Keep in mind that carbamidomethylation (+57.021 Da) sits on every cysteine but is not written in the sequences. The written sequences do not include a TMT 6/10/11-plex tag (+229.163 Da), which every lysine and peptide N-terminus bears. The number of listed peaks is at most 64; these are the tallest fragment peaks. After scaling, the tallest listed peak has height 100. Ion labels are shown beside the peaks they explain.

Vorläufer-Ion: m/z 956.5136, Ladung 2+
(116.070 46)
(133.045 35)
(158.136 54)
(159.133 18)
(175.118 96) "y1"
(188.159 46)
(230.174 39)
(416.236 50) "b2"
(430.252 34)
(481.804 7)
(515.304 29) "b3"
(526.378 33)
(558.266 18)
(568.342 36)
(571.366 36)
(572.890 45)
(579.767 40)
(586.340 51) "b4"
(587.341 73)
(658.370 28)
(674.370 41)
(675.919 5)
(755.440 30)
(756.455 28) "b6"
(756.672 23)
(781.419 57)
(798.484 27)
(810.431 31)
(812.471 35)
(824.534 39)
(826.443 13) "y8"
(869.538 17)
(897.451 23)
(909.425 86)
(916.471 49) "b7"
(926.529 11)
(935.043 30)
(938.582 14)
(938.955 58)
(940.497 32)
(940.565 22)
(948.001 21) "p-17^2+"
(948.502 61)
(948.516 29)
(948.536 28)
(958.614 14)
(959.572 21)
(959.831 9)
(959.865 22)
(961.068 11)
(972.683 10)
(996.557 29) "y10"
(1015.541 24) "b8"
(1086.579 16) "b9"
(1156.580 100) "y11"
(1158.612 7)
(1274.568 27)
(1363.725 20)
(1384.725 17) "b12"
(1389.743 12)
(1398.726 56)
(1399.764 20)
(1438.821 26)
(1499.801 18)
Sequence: ADVAAVCVAALNNPAAR
Confidence in the match: 99%
Runners-up: none close
Calculated mass: 1911.0199 Da; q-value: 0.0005; Stretches of unproven order: A1-D2, A5-V6, A10-N12, N13-A16

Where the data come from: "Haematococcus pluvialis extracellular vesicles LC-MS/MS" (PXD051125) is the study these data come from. Conditions of this sample: organism: Haematococcus pluvialis; material: extracellular vesicles from culture medium; treatment: high light (350 µmol/m2/s) and sodium acetate (45 mM) stress; extract: exosome protein extraction kit, tryptic peptides; method: TMT labelling, HPLC fractionation, LC-MS/MS. Proteins were proteolysed with trypsin.